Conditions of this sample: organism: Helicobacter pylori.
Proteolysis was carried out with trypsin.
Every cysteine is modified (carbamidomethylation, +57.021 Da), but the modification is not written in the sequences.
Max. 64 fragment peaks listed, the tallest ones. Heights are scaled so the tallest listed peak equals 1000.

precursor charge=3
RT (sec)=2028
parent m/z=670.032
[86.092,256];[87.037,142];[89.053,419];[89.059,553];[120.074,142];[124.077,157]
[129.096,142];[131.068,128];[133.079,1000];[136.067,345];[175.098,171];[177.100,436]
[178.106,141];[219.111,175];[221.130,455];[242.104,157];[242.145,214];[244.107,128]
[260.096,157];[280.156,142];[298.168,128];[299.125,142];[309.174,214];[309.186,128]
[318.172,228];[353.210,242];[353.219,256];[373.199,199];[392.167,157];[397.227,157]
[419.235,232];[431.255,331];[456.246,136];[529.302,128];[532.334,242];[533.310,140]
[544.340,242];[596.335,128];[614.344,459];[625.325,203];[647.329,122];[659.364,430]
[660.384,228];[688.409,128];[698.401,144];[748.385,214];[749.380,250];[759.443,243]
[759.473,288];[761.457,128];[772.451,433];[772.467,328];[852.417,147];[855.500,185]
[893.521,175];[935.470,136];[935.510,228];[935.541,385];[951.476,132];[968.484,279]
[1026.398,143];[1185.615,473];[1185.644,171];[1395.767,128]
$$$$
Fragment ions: 419.235 [y3 +PFR], 748.385 [y6 +TDL], 968.484 [y8 +GY], 625.325 [y11 2+ +PLA], 688.409 [b5], 759.443 [b6 +A]
Interpretation: KWLFLAPLAGYTDLPFR - 90%
Modifications: none
Chemical formula: C100H146N22O22
Calculated monoisotopic mass: 2007.0982 Da
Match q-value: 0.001
Protein match: Probable tRNA-dihydrouridine synthase (dus, O25427)
Neutral mass: 2007.074 Da
Order taken from the database: K1-L5, P7-A9, G10-Y11, T12-L14, P15-R17
Looks chimeric with: LQTSAIPLSYYLDILGNK (3+), giving 242.145 [b2], 318.172 [y3], 431.255 [y4], 544.340 [y5], 614.344 [b6], 659.364 [y6], 772.451 [y7], 935.510 [y8]